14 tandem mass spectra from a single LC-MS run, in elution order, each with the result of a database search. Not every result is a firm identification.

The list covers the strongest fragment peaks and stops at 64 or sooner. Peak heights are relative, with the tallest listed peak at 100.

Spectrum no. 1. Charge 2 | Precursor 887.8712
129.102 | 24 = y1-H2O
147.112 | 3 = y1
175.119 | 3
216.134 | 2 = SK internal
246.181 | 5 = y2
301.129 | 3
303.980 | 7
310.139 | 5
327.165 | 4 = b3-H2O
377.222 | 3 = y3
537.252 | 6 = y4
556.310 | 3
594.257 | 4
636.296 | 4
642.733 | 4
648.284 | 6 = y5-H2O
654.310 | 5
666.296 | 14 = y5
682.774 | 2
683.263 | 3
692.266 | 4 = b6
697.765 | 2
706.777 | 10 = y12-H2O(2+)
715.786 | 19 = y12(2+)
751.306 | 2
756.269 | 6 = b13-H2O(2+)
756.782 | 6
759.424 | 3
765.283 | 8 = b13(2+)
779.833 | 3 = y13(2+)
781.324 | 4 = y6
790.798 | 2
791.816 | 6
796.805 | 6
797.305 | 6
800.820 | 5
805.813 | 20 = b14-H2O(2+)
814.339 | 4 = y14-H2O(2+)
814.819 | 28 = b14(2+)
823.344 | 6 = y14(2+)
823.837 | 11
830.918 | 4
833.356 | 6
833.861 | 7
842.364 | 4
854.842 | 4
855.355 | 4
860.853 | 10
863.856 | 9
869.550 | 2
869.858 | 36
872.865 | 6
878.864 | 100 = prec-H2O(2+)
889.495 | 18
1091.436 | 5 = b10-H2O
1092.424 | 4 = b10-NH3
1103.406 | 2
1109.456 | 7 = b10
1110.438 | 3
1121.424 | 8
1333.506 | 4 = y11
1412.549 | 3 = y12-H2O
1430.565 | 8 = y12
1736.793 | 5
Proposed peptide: ESKPPDSSKDEC[Carbamidomethyl]MVK + a calcium ion in place of two protons (+37.947 Da) (site open)
Confidence: good, 90%

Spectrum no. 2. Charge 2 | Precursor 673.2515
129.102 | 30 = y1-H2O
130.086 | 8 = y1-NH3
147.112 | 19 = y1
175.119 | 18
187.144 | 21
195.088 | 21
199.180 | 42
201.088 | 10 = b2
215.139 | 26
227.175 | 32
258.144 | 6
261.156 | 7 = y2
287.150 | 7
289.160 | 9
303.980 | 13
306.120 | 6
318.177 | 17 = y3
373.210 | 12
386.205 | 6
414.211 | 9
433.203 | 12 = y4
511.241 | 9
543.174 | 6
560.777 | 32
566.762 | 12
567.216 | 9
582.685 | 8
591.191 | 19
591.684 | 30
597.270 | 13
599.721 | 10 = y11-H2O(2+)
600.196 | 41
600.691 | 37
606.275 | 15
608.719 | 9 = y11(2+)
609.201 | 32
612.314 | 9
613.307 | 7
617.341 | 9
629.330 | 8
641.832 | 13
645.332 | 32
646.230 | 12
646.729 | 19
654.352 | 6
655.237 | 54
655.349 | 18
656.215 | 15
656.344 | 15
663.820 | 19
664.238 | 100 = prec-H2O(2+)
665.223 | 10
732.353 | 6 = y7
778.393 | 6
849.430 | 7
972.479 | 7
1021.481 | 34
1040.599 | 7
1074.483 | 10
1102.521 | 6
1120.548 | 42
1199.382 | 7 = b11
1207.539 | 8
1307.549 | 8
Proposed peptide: EAMEDGEIDGNK + a calcium ion in place of two protons (+37.947 Da) (site open)
Confidence: fair, 75%

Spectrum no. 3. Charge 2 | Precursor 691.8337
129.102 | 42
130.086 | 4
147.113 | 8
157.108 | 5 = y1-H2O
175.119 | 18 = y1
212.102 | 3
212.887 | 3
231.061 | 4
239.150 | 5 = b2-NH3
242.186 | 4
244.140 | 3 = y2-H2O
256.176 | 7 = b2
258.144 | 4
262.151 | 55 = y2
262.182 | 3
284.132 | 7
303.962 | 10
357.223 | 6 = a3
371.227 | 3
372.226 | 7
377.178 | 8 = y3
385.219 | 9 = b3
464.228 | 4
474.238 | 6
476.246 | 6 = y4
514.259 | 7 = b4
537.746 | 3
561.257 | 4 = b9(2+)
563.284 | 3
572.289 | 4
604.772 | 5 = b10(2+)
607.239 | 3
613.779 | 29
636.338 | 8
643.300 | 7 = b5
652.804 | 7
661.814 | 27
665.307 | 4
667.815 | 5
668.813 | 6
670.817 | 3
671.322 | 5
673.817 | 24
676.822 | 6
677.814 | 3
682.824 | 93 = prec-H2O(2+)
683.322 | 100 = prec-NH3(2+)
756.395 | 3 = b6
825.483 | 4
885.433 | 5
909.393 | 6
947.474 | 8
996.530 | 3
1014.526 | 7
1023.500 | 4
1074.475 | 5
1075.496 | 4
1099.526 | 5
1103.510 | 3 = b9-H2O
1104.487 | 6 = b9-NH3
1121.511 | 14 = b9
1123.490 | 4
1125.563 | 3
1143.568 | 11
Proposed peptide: VREEEIEVDSR with a sodium ion in place of a proton (+21.982 Da) (unlocalised)
Confidence: good, 90%

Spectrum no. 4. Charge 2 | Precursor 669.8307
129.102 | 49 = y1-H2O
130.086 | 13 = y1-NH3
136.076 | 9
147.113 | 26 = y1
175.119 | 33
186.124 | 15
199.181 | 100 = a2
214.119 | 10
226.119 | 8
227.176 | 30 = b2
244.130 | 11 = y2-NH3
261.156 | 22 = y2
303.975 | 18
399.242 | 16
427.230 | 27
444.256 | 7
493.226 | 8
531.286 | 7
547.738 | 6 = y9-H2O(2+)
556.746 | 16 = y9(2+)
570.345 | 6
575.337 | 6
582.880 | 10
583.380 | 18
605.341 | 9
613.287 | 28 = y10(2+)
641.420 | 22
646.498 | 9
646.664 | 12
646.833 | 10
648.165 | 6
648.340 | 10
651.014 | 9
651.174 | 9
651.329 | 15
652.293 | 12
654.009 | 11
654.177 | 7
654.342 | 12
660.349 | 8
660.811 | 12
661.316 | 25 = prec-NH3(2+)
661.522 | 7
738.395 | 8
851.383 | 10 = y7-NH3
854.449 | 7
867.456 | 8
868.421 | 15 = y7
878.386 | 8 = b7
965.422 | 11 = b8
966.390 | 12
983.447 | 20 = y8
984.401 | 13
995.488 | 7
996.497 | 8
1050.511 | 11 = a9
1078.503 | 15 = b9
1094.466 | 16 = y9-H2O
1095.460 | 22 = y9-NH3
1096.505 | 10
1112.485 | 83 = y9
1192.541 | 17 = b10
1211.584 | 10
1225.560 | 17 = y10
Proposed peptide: IIEDQQESLNK with a sodium ion in place of a proton (+21.982 Da) (unlocalised)
Confidence: good, 90%

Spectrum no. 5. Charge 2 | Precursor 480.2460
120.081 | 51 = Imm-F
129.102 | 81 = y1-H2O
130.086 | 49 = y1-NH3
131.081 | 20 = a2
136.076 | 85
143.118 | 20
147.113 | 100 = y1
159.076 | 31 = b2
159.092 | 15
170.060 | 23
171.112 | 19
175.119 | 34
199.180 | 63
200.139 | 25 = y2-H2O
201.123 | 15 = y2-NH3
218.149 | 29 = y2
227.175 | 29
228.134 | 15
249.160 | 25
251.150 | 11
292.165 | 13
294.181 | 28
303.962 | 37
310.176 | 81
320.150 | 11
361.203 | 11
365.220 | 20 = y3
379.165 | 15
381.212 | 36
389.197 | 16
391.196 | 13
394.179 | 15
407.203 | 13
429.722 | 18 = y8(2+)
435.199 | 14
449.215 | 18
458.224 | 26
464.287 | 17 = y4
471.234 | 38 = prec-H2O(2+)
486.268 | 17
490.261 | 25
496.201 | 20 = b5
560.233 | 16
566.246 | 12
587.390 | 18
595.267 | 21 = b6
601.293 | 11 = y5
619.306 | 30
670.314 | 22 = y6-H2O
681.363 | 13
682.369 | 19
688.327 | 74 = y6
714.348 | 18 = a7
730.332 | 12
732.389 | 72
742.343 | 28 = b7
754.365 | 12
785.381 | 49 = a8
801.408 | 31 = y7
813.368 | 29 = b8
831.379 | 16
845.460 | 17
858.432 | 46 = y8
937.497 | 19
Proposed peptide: TGISDVFAK and a sodium ion in place of a proton (+21.982 Da), position not fixed by the fragments
Confidence: good, 90%

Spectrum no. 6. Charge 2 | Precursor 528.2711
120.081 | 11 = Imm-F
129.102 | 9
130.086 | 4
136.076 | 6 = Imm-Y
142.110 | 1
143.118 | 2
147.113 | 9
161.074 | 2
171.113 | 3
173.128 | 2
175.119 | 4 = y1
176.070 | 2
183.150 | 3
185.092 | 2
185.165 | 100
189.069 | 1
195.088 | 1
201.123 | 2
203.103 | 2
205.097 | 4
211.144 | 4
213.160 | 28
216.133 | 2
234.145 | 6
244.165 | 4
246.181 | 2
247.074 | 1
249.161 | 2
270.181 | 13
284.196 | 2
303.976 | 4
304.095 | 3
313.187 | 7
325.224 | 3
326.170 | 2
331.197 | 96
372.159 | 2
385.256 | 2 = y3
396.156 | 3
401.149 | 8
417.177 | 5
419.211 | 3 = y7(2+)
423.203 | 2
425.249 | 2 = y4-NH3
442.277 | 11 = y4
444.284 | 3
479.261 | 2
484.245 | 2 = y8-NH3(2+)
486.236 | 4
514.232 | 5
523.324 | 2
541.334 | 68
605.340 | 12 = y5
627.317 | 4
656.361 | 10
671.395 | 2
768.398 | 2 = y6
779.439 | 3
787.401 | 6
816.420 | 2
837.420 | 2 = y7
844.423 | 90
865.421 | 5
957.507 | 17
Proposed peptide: AFS[Dehydrated]YYGPLR
Confidence: tentative, 40%

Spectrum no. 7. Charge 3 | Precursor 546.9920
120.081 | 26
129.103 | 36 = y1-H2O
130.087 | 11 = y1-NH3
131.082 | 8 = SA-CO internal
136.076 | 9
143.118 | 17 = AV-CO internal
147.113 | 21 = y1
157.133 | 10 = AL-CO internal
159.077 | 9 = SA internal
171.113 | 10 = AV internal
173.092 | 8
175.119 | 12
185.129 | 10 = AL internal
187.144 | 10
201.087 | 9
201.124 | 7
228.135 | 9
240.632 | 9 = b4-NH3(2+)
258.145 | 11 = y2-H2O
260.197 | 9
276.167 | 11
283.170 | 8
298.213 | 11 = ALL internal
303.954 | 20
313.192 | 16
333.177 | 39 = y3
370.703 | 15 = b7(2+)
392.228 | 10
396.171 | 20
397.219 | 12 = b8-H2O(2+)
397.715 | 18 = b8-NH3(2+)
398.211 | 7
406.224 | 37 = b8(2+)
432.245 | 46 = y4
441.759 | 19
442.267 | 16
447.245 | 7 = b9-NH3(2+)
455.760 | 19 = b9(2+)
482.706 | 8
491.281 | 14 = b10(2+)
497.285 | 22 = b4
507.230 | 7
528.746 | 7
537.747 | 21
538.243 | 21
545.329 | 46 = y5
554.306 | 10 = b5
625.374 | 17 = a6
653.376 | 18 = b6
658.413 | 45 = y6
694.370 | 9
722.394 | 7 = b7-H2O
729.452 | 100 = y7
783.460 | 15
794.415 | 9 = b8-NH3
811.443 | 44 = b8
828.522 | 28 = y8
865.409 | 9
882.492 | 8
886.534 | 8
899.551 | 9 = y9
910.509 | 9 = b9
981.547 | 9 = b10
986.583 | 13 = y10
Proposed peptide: KRPN[Deamidated]GVSAVALLVGEK
Confidence: firm, 98%
Mass error: +4.7 ppm
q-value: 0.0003

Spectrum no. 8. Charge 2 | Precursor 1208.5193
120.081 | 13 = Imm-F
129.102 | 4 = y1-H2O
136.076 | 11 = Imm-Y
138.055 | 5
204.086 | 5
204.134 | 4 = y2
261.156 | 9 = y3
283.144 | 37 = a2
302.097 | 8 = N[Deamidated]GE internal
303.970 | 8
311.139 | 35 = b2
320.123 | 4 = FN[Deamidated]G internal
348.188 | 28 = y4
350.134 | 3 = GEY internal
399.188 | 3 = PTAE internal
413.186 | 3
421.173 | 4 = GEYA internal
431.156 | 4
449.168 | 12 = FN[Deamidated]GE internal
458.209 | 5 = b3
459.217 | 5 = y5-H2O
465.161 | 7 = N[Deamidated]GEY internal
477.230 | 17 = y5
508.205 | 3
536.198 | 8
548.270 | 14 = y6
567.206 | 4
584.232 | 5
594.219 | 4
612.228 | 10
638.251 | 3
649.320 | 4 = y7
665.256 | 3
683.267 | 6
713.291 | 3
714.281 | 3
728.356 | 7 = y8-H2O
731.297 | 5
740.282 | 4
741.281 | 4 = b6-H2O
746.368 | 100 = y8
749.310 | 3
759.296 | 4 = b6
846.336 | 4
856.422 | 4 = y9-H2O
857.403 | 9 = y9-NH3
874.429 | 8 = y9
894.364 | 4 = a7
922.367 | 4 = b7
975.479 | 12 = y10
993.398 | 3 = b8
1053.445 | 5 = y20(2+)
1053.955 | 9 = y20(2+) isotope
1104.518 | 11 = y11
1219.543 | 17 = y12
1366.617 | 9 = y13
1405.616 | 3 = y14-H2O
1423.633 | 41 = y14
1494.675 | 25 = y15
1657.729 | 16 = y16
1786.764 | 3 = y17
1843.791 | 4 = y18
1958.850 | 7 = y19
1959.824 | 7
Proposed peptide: FYFN[Deamidated]GEYAGFDETQPTAESGGK
Confidence: firm, 99%
Mass error: +2.5 ppm
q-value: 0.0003

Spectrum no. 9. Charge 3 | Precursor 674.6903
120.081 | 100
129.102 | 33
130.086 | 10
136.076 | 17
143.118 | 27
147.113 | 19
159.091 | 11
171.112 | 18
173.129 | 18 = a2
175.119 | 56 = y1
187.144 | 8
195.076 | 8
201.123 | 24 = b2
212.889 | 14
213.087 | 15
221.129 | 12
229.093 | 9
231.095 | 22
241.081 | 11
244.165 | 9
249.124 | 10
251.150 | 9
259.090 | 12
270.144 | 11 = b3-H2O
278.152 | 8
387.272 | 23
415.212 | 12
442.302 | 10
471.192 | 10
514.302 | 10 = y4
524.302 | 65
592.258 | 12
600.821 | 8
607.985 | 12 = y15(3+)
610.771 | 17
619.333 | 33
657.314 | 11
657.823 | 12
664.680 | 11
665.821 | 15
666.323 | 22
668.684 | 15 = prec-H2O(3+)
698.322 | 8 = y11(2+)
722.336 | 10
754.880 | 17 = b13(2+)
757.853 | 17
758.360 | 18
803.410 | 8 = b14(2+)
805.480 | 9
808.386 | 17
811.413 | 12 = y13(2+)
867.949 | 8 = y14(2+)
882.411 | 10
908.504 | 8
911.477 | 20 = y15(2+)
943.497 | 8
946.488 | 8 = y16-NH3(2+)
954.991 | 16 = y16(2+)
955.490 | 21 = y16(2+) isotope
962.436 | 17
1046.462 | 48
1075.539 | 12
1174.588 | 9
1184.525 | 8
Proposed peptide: LSSLIILMPHHVEPLER plus a calcium ion in place of two protons (+37.947 Da), site not determined
Confidence: good, 90%

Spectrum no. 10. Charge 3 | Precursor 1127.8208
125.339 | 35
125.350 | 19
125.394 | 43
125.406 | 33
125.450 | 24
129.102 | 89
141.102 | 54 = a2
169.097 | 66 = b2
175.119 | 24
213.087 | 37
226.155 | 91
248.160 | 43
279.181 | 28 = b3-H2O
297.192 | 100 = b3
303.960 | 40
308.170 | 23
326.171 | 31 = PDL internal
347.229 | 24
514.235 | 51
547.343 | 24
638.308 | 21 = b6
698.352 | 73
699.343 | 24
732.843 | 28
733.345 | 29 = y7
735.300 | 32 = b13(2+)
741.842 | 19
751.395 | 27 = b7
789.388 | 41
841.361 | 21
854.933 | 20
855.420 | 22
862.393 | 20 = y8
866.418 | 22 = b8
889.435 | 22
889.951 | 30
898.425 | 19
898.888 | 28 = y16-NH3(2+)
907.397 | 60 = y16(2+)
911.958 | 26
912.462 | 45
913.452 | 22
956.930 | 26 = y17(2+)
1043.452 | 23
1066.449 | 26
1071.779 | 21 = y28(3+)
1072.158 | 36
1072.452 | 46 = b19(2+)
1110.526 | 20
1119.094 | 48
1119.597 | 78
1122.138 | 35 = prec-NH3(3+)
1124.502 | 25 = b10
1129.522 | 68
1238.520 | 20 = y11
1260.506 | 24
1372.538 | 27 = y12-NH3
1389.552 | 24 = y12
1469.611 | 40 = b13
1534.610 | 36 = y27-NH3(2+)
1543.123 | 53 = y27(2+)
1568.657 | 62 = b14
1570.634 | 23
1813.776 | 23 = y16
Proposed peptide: APKPEDIDEEDDDVPDLVENFDEASKNEAN with a sodium ion in place of a proton (+21.982 Da); the site is not settled
Confidence: tentative, 40%

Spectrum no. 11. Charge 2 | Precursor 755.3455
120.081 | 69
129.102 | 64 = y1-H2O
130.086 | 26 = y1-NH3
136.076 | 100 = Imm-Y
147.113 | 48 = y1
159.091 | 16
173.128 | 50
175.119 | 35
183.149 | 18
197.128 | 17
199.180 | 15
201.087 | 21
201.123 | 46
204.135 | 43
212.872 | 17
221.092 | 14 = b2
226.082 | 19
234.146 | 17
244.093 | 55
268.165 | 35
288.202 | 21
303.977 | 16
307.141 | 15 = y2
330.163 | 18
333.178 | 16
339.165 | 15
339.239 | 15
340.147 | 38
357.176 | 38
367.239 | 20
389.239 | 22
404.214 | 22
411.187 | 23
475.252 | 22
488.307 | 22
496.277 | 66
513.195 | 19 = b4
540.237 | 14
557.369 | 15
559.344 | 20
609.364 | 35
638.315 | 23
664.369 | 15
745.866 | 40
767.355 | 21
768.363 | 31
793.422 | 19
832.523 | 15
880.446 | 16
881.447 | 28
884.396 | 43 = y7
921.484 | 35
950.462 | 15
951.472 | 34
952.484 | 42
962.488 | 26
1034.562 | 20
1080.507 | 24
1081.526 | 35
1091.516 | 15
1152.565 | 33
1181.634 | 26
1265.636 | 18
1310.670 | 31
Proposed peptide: YGYEIPVDMLC[Carbamidomethyl]K + a sodium ion in place of a proton (+21.982 Da) (site open)
Confidence: tentative, 40%

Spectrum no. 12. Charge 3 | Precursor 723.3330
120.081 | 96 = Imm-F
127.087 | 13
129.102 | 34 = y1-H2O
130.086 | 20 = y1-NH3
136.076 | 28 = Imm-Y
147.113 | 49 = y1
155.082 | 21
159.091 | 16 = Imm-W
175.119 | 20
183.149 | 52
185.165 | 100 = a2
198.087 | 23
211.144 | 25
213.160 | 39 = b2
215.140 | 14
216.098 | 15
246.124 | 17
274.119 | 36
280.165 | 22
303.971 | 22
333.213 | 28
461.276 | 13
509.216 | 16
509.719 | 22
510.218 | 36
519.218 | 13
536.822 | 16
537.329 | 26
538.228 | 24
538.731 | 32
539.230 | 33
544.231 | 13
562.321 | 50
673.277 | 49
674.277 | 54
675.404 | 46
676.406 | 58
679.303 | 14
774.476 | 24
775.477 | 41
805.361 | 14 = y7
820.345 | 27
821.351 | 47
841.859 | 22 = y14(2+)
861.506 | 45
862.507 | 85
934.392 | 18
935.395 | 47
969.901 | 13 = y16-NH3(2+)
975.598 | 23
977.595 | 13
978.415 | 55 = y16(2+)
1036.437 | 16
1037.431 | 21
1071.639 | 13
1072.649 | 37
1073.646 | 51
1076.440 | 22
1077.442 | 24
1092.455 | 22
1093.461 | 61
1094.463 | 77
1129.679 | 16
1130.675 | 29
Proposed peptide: IVSWLEYESSFSNEEAQK + a sodium ion in place of a proton (+21.982 Da) (site open)
Confidence: speculative, 30%

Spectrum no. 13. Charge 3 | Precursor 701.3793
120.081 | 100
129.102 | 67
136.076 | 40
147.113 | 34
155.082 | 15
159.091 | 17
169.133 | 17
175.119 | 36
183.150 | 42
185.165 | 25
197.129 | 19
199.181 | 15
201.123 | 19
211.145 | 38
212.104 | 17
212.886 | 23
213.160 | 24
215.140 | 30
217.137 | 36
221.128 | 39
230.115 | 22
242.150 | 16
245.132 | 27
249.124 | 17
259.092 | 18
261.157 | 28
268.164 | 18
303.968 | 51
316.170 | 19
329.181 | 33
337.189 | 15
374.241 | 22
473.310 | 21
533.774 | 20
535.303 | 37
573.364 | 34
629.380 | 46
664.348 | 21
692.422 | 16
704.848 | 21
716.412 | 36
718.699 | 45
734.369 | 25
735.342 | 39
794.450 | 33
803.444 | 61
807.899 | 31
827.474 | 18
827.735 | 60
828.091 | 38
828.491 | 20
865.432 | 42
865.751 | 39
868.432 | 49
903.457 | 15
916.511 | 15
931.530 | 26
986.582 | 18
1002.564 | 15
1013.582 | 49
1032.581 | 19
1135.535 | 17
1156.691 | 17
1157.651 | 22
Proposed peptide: not identified

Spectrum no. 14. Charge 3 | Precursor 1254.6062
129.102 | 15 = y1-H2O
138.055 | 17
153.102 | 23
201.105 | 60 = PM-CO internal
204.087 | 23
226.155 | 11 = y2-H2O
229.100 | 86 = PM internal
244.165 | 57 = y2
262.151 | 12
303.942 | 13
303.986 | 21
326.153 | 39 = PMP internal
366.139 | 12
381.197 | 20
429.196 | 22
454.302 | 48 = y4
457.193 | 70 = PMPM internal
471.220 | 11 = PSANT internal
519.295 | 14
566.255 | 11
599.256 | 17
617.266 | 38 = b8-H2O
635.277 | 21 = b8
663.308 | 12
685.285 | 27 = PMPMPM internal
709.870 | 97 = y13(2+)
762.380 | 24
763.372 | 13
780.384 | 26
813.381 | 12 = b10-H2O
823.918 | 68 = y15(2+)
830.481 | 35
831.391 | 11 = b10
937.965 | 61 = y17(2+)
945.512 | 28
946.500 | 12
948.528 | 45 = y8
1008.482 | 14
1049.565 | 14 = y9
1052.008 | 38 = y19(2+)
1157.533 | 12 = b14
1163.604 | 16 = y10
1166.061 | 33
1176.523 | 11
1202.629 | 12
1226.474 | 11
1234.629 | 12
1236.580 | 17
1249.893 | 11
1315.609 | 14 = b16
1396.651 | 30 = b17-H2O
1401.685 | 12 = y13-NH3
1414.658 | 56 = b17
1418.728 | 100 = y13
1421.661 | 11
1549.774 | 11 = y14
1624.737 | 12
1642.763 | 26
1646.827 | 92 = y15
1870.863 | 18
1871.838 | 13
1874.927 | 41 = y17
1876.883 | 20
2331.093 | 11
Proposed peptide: GGSGGFTAPVGGPDGTVPM[Oxidation]PMPMPMPSANTPFSYPLPK as its M+1 isotope
Confidence: fair, 80%
Other possibilities: GGSGGFTAPVGGPDGTVPMPM[Oxidation]PMPMPSANTPFSYPLPK as its M+1 isotope [speculative, 5%]
The site of the modification is ambiguous.

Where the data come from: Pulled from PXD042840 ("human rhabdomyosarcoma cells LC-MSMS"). The sample was taken from Homo sapiens. Experimental condition: run type: blank. Digestion of the proteins employed trypsin. Run on Q Exactive HF, fragmented with HCD.